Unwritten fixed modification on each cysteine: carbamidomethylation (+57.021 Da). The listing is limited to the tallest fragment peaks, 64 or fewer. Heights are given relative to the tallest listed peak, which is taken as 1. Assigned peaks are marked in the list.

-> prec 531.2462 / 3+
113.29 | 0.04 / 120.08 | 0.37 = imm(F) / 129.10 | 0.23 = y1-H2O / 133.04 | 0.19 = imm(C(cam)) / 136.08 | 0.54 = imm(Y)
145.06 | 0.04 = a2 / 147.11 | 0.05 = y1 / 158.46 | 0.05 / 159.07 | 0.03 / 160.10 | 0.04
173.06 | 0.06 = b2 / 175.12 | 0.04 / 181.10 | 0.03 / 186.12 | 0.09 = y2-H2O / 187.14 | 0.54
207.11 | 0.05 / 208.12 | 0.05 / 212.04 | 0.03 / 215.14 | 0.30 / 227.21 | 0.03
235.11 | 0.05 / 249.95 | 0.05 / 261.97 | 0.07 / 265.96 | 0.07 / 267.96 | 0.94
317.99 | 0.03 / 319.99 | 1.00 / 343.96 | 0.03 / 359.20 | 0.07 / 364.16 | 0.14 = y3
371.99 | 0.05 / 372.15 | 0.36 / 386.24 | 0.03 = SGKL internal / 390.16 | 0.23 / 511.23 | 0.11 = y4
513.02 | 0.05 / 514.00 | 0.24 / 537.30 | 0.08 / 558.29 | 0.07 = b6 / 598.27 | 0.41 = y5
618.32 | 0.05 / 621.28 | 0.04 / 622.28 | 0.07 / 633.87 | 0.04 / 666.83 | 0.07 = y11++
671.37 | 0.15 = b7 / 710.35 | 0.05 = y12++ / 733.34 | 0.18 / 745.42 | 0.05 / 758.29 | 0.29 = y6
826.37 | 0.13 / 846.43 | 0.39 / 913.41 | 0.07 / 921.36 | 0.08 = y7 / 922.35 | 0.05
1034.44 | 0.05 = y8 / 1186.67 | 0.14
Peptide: DGSGKLLYCSFCGK 0.99
Formula: C68H106N18O22S2
Calculated monoisotopic mass: 1590.7170 Da
Share of listed intensity explained: 34%
Cleavages seen: 9 of 13
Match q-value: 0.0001
From protein: ATP-dependent Clp protease ATP-binding subunit ClpX (clpX, P0A6H3)
Precursor neutral mass: 1590.717 Da
Stretches of unproven order: D1-G2, G4-L6, C12-G13

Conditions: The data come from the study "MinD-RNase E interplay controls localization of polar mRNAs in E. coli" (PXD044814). The sample was prepared from Escherichia coli. Experimental condition: strain: chi1488 (minicell-producing); material: minicells (cell poles); extract: anti-GFP pull-down of MS2-GFP-bound RNA, on-bead tryptic digest. Proteolysis was carried out with trypsin. Mass spectrometer used: Q Exactive Plus. These are deconvoluted peaks, so an ion of higher charge, the precursor included, can appear at its 1+ m/z.